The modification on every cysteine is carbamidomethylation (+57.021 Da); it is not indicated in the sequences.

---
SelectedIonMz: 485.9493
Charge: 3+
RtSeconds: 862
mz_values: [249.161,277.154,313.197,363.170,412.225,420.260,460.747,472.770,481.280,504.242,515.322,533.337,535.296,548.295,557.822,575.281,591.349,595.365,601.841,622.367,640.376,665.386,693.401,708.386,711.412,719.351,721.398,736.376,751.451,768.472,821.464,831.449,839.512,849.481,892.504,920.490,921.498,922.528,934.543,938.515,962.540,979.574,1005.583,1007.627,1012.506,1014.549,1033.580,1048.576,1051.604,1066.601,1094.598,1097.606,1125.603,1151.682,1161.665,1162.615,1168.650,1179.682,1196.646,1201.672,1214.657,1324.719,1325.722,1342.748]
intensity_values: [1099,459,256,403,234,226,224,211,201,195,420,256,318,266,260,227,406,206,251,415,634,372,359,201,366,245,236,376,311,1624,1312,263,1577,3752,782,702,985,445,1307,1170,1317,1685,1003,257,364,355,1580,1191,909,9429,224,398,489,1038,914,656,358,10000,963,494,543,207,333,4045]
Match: unassigned

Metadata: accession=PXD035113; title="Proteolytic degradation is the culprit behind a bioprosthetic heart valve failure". The sample comes from Homo sapiens. Peptides were produced with trypsin as the protease. The instrument was maXis.